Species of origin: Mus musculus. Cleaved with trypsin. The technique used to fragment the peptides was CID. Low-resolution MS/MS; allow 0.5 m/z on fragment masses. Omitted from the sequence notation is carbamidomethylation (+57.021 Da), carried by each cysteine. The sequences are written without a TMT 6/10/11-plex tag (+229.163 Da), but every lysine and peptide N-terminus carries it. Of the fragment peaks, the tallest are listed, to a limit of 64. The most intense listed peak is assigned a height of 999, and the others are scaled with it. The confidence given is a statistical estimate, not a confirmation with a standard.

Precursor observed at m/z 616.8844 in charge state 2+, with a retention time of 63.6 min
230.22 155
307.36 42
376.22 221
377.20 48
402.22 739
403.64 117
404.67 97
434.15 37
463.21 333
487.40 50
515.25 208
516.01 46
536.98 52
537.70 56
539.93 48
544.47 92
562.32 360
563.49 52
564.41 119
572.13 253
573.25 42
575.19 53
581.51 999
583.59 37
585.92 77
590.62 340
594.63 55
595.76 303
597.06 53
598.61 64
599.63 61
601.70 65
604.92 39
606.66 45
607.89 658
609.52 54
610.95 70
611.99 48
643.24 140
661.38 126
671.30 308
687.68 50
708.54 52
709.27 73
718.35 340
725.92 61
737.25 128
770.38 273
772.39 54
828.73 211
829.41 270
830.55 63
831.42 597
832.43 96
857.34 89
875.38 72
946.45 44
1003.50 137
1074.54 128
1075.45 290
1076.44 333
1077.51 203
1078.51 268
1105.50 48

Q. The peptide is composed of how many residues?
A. Length: 8 residues.

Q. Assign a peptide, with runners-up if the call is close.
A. GDLGVVSK (very high)

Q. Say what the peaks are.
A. 376.22 = y(1); 463.21 = y(2); 562.32 = y(3); 661.38 = y(4); 718.35 = y(5); 831.42 = y(6); 946.45 = y(7); 402.22 = b(2); 515.25 = b(3); 572.13 = b(4); 671.30 = b(5); 770.38 = b(6); 857.34 = b(7); 829.41 = a(7); 607.89 = parent-H2O++; 377.20 = y(1) isotope; 563.49 = y(3) isotope; 573.25 = b(4) isotope; 832.43 = y(6) isotope

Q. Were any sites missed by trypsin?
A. Missed sites: 0.

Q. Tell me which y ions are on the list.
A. y1, y2, y3, y4, y5, y6 and y7.

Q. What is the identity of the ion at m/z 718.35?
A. The ion observed at m/z 718.35 is y(5). It represents the last 5 residues (GVVSK), charge 1+.